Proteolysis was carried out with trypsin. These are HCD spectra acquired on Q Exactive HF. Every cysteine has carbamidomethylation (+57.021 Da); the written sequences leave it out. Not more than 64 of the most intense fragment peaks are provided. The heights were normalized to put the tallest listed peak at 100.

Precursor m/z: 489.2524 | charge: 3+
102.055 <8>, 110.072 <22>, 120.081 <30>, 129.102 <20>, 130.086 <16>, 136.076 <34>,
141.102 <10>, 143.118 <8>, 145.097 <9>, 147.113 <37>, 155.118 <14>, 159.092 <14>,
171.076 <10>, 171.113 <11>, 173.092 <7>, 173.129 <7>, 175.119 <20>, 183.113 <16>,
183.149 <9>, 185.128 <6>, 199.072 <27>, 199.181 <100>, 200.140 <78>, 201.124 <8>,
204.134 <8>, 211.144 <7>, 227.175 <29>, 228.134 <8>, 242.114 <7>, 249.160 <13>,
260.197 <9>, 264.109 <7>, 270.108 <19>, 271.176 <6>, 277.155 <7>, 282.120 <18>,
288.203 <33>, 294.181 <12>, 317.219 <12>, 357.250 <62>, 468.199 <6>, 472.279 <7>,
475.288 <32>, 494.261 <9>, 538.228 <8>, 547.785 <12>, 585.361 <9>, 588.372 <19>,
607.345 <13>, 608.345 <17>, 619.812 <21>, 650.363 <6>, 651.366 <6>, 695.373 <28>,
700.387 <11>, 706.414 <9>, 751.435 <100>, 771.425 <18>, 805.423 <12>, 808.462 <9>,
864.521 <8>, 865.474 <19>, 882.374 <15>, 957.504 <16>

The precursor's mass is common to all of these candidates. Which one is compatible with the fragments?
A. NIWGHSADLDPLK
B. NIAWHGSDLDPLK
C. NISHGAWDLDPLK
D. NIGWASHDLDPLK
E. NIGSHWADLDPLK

E, sequence NIGSHWADLDPLK. b and y ions with a match: 9 for A, 8 for B, 9 for C, 8 for D and 11 for E.

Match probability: 99%
Marked peaks: 110.072 is Imm-H; 129.102 is y1-H2O; 130.086 is y1-NH3; 147.113 is y1; 159.092 is Imm-W; 200.140 is a2; 228.134 is b2; 260.197 is y2; 264.109 is internal GSH-H2O; 282.120 is internal GSH; 357.250 is y3; 468.199 is internal GSHW; 472.279 is y4; 547.785 is y9++; 585.361 is y5; 619.812 is y11++; 700.387 is y6; 771.425 is y7; 957.504 is y8